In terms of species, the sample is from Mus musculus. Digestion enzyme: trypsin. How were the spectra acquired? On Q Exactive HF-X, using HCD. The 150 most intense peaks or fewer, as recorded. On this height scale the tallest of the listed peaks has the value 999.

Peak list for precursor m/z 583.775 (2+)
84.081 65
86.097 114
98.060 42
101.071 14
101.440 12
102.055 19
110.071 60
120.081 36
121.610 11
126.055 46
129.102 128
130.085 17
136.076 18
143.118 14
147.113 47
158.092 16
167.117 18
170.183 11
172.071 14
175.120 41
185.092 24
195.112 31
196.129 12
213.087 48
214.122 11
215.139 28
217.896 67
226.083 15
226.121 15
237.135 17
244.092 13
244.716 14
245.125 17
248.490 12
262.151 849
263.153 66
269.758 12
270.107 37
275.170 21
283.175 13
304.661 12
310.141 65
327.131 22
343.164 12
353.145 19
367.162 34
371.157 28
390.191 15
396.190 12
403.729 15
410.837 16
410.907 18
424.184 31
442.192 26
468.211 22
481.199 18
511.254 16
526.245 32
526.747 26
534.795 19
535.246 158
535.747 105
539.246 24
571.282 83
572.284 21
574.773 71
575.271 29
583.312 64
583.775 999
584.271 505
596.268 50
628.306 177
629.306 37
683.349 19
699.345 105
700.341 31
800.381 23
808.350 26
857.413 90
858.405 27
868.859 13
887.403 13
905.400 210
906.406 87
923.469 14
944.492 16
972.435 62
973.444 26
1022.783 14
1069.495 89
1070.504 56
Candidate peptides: {"PPDGTAGPPDSR": 0.99}
Modified residues: none
Molecular formula: C48H75N15O19
Explained intensity: 68%
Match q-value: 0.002
Protein: HECT domain E3 ubiquitin protein ligase 4 (Hectd4, E9Q2E4)
Neutral mass: 1165.535 Da
Explained peaks: 158.09 = y1-NH3, 167.12 = a2, 175.12 = y1, 185.09 = internal PD-CO, 195.11 = b2, 213.09 = internal PD, 226.12 = internal AGP, 245.13 = y2-NH3, 262.15 = y2, 263.15 = y2+i, 270.11 = internal PDG, 310.14 = b3, 367.16 = b4, 371.16 = internal PDGT, 442.19 = internal PDGTA, 468.21 = b5, 511.25 = a6, 526.25 = y11-H2O²⁺, 526.75 = y11-H2O²⁺+i, 535.25 = y11²⁺, 535.75 = y11²⁺+i, 539.25 = b6, 571.28 = y5, 572.28 = y5+i, 574.77 = prec-H2O²⁺, 575.27 = prec-H2O²⁺+i, 583.78 = prec²⁺, 596.27 = b7, 628.31 = y6, 629.31 = y6+i, 699.35 = y7, 800.38 = y8, 857.41 = y9, 887.40 = b10-H2O, 905.40 = b10, 906.41 = b10+i, 972.44 = y10, 973.44 = y10+i, 1069.50 = y11, 1070.50 = y11+i